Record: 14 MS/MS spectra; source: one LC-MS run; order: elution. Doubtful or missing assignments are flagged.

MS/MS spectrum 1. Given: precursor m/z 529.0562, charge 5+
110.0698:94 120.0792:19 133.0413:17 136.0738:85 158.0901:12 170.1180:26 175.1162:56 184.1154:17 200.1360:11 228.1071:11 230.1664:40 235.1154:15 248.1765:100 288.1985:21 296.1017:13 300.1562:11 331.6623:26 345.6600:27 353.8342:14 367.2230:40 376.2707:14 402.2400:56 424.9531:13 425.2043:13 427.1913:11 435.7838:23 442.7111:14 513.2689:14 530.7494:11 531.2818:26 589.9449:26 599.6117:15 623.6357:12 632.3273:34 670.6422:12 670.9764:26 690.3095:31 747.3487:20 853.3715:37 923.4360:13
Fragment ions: no assignments
Proposed sequence: no reliable match

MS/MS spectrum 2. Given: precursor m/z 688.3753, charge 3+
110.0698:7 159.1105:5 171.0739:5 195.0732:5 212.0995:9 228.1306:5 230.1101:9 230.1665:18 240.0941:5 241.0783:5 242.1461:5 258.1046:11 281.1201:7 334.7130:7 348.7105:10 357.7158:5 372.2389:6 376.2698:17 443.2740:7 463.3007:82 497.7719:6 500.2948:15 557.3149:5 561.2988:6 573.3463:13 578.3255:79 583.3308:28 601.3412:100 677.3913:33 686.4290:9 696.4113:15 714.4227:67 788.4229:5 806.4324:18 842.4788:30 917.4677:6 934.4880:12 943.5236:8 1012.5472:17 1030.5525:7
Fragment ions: no assignments
Proposed sequence: no confident match

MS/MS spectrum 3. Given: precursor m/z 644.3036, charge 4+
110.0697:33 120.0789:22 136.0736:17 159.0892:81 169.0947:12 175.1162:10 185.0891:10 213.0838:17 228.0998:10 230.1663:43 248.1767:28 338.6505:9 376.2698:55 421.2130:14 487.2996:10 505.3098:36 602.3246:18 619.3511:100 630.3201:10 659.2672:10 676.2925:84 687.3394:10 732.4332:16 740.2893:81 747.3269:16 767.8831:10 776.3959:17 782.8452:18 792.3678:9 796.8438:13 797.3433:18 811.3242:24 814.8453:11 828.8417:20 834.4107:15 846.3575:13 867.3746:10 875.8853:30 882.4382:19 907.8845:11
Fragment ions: no assignments
Proposed sequence: none found

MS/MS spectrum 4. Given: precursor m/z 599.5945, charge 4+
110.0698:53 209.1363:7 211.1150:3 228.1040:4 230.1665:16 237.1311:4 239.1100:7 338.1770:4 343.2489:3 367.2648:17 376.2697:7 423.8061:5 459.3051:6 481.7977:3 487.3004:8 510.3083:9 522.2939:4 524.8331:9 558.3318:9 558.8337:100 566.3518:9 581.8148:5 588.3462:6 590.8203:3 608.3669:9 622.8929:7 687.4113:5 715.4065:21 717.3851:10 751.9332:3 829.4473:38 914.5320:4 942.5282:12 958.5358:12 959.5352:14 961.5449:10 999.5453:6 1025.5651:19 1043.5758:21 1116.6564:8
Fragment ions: no assignments
Proposed sequence: no peptide assigned

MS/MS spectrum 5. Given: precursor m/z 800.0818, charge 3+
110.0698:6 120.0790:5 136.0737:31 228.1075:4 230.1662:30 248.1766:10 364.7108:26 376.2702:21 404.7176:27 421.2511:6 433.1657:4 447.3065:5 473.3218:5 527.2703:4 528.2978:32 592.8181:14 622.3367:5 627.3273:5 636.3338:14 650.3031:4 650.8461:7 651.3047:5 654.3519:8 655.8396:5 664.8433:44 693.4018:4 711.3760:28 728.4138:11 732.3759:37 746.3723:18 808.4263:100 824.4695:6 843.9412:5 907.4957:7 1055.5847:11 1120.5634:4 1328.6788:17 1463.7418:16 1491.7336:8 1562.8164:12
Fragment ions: no assignments
Proposed sequence: unidentified

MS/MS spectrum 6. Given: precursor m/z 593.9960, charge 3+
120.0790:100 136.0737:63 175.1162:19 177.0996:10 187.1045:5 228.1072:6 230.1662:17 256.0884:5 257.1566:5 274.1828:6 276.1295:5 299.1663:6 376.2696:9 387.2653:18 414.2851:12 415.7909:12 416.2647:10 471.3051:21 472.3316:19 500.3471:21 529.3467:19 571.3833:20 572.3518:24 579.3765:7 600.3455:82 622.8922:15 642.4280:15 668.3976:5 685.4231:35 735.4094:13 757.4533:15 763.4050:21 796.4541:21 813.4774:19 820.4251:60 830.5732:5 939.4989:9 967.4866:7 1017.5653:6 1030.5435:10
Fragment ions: no assignments
Proposed sequence: unassigned

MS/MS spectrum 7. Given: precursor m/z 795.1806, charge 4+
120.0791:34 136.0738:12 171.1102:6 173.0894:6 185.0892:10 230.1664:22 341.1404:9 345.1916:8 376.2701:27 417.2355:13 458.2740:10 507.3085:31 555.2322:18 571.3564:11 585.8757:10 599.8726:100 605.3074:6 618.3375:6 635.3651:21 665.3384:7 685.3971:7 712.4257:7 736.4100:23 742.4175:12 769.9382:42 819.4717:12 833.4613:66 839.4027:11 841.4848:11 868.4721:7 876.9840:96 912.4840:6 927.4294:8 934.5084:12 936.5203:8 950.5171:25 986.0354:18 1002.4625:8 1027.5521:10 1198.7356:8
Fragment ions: y(1) +K[+229.1629] at 376.2701, y(2) +M at 507.3085, y(3) +Q at 635.3651, y(4) +T at 736.4100, y(5) +P at 833.4613, y(5)^2 at 417.2355, y(6) +T at 934.5084, b(1) +[+229.1629]-D at 345.1916, b(2) +L at 458.2740, b(3) +L at 571.3564, b(4) +N at 685.3971, b(5) +G at 742.4175, b(6) +V at 841.4848, b(7) +K[+229.1629] at 1198.7356, b(7)^2 at 599.8726, b(9)^2 +PQ at 712.4257, b(10)^2 +D at 769.9382, b(11)^2 +V at 819.4717, b(12)^2 +D at 876.9840, b(13)^2 +F at 950.5171, b(14)^2 +A at 986.0354, y(3)-NH3 at 618.3375, b(12)-NH3^2 at 868.4721, b(15)-H2O^2 at 1027.5521, internal-AT at 173.0894, internal-PQD at 341.1404, internal-PQDVD at 555.2322, immonium F at 120.0791, intact tag at 230.1664
Proposed sequence: [+229.1629]-DLLNGVK[+229.1629]PQDVDFATTATPTQMK[+229.1629]
Conf.: confident, 99%
Calculated mass: 3176.7360 Da; Protein: CCA tRNA nucleotidyltransferase 1, mitochondrial (Trnt1, Q8K1J6); Residues whose order the peaks leave open: P8-Q9, T15-A17

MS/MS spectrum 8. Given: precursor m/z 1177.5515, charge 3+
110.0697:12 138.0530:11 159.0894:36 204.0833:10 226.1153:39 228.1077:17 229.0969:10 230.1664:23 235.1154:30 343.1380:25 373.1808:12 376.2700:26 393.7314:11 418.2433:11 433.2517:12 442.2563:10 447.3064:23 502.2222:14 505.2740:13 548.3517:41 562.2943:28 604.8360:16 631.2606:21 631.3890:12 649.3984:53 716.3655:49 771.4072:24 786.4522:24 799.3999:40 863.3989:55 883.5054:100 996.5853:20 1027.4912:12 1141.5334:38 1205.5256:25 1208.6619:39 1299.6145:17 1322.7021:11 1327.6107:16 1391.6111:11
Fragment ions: no assignments
Proposed sequence: no reliable match

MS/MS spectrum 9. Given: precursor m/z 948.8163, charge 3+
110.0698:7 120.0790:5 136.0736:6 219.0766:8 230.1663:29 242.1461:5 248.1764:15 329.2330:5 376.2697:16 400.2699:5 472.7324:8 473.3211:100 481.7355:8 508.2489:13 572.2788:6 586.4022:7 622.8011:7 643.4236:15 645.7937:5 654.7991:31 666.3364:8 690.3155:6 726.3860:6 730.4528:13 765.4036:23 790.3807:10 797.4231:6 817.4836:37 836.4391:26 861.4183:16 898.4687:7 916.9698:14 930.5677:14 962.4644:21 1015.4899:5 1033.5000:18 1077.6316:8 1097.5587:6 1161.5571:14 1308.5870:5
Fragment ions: no assignments
Proposed sequence: unassigned

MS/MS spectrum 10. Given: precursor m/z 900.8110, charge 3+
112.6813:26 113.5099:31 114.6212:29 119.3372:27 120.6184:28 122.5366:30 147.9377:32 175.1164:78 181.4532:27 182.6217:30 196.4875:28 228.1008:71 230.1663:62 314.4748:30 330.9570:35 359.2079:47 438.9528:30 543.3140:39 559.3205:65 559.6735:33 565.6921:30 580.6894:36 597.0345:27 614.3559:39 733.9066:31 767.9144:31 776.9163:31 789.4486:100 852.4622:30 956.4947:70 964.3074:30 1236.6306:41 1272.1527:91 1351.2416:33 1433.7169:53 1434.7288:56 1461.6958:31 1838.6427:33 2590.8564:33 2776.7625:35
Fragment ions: y(1) +R at 175.1164, y(5) at 543.3140, y(7) +VF at 789.4486, y(13) at 1433.7169, b(1) +[+229.1629]-E at 359.2079, b(3) +LS at 559.3205, b(13)^2 at 776.9163, b(16)^2 +LMD at 956.4947, b(6)-NH3 at 852.4622, b(13)-H2O^2 at 767.9144, intact tag at 230.1663, y(13) M+1 at 1434.7288
Proposed sequence: [+229.1629]-ELSPGRVVAEPTSLMDVFPTVAR
Conf.: possible, 60%

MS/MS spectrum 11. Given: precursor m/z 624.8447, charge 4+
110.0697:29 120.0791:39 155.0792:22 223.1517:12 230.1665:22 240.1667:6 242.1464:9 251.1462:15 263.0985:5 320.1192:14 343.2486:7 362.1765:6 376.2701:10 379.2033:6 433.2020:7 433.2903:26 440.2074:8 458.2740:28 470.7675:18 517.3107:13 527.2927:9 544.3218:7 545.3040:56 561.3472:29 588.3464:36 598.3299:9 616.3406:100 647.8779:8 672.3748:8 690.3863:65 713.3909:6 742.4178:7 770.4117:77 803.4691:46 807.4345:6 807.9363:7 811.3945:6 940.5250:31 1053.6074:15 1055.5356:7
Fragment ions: y(1) +K[+229.1629] at 376.2701, y(2) +G at 433.2903, y(3) +Q at 561.3472, y(4) +E at 690.3863, y(5) +I at 803.4691, y(6)^2 +H at 470.7675, y(7) +L at 1053.6074, y(9)^2 +LQ at 647.8779, y(12)^2 +GDF at 807.4345, b(1) +[+229.1629]-I at 343.2486, b(2) +D at 458.2740, b(3) +S at 545.3040, b(4) +A at 616.3406, b(5) +P at 713.3909, b(6) +G at 770.4117, b(9) +LGD at 1055.5356, y(3)-NH3 at 544.3218, y(4)-H2O at 672.3748, b(3)-H2O at 527.2927, b(4)-H2O at 598.3299, a(3) at 517.3107, a(4) at 588.3464, a(6) at 742.4178, internal-PG at 155.0792, internal-LH-CO at 223.1517, internal-LQ at 242.1464, internal-LH at 251.1462, internal-DF at 263.0985, internal-GDF at 320.1192, internal-QLH at 379.2033, internal-LGDF at 433.2020, internal-PGLGD at 440.2074, immonium H at 110.0697, immonium F at 120.0791, intact tag at 230.1665, y(12)^2 M+1 at 807.9363
Proposed sequence: [+229.1629]-IDSAPGLGDFLQLHIEQGK[+229.1629]
Conf.: confident, 99%
Calculated mass: 2495.3790 Da; Residues whose order the peaks leave open: G8-D9, L11-Q12

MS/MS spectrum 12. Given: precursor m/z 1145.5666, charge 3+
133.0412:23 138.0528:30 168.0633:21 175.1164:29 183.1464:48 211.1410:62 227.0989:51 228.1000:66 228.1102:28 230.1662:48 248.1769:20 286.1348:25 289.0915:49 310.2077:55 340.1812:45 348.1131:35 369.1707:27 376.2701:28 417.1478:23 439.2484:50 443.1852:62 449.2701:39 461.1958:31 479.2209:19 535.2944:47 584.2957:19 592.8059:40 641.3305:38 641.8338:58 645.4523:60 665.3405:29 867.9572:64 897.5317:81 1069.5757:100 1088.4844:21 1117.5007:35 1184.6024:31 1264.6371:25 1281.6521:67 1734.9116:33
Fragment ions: no assignments
Proposed sequence: no reliable match

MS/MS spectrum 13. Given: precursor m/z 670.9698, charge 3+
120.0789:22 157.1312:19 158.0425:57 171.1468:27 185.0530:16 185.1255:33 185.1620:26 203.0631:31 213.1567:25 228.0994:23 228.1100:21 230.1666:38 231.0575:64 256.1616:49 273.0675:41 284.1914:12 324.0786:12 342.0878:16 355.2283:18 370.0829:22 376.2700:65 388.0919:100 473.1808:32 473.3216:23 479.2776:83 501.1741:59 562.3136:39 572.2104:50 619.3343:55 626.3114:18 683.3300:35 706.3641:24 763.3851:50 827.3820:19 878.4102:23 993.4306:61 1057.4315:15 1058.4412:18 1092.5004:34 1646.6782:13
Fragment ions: no assignments
Proposed sequence: unassigned

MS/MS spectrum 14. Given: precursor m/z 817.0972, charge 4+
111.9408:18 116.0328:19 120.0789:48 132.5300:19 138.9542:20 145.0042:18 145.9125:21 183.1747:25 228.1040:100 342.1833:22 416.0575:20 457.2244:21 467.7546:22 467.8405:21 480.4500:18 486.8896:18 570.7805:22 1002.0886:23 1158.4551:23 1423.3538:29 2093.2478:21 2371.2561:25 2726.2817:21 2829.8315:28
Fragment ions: no assignments
Proposed sequence: no peptide assigned

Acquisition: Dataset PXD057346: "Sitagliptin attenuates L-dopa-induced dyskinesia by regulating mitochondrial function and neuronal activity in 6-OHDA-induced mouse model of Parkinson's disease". Sample from Mus musculus. The study tests whether sitagliptin, an antidiabetic drug, reduces L-dopa-induced dyskinesia in a mouse model of Parkinson's disease made by unilateral 6-OHDA lesion. Lesioned mice received L-dopa with vehicle or with sitagliptin for 11 days, and striatal proteomes were compared by TMT 11-plex labelling with high-pH fractionation. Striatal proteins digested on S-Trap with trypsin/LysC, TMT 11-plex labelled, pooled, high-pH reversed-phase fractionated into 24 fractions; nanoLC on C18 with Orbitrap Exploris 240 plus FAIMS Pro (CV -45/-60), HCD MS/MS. Sample conditions: run type: fraction series; material: striatum; mixed conditions: vehicle + L-dopa and sitagliptin + L-dopa; fraction: fraction 11. Digestion protease: trypsin. MS instrument: Orbitrap Exploris 240 | fragmentation: HCD.